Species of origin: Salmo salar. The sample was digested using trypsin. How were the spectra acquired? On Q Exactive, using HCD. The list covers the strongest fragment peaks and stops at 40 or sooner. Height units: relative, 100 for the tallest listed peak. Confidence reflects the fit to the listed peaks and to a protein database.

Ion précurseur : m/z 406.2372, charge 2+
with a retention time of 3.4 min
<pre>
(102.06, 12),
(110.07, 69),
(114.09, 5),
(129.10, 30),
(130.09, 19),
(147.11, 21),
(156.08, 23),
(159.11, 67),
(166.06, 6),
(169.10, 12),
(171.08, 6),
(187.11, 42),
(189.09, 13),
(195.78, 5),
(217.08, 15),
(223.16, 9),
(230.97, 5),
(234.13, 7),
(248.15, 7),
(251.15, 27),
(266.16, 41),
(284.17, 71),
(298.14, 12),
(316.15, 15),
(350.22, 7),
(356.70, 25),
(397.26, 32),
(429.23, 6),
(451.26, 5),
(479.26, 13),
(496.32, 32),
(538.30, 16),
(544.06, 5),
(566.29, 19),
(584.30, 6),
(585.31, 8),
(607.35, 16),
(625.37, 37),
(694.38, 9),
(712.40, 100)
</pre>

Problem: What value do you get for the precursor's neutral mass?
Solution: The value is 810.460 Da, the product of (m/z − 1.00728) and 2.

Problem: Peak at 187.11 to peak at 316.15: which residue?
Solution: They sit 129.04 apart, and that matches glutamate (E) (residue mass 129.04).

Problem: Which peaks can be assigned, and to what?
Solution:
mz,ion
147.11,y1 +K
284.17,y2 +H
397.26,y3 +L
496.32,y4 +V
625.37,y5 +E
712.40,y6 +S
356.70,y6++
187.11,b2 +VS
316.15,b3 +E
129.10,y1-H2O
130.09,y1-NH3
266.16,y2-H2O
607.35,y5-H2O
694.38,y6-H2O
169.10,b2-H2O
298.14,b3-H2O
159.11,a2
189.09,internal-SE-CO
217.08,internal-SE
223.16,internal-LH-CO
251.15,internal-LH
350.22,internal-VLH
429.23,internal-SEVL
479.26,internal-EVLH
102.06,imm(E)
110.07,imm(H)

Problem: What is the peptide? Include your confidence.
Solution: VSEVLHK (99%)

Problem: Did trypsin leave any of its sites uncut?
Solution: There are none.

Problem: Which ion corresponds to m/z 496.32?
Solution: m/z 496.32 corresponds to y4, i.e. the last 4 residues (VLHK), charge 1+.

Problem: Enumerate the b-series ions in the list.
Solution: b2 and b3.